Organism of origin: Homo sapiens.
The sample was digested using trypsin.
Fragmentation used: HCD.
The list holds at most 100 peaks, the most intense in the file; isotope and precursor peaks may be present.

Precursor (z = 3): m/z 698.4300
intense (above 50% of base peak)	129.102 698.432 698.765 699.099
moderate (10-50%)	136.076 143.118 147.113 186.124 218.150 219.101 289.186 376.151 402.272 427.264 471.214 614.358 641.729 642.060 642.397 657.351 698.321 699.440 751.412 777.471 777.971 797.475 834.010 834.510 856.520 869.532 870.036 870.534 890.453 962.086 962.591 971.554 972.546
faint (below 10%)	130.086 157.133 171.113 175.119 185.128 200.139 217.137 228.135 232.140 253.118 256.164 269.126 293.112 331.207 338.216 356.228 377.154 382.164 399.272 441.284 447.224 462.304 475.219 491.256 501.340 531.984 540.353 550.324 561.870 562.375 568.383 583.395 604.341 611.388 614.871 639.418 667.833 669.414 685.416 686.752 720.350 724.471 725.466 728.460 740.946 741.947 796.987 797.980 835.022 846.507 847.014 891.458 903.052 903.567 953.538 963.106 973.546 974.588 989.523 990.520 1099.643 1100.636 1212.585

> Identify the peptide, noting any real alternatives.
#1 GIGKAIALKAAKDGANIVIAAK - 99%

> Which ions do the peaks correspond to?
147.113,y1
218.150,y2
289.186,y3
402.272,y4
501.340,y5
728.460,y7
856.520,y9
971.554,y10
1099.643,y11
550.324,y11^2
685.416,y14^2
741.947,y15^2
777.471,y16^2
834.010,y17^2
869.532,y18^2
962.086,y20^2
641.729,y20^3
171.113,b2
228.135,b3
356.228,b4
427.264,b5
540.353,b6
611.388,b7
724.471,b8
462.304,b10^2
561.870,b12^2
796.987,b17^2
846.507,b18^2
903.052,b19^2
129.102,y1-H2O
130.086,y1-NH3
953.538,y10-H2O
338.216,b4-H2O
143.118,a2
200.139,a3
399.272,a5
583.395,a7
698.432,precursor^3
157.133,int AI-CO
185.128,int AI
186.124,int GK
256.164,int AIA
562.375,b12^2 M+1
642.060,y20^3 M+1
642.397,y20^3 M+2
698.765,precursor^3 M+1
699.099,precursor^3 M+2
777.971,y16^2 M+1
834.510,y17^2 M+1
847.014,b18^2 M+1
870.036,y18^2 M+1
870.534,y18^2 M+2
962.591,y20^2 M+1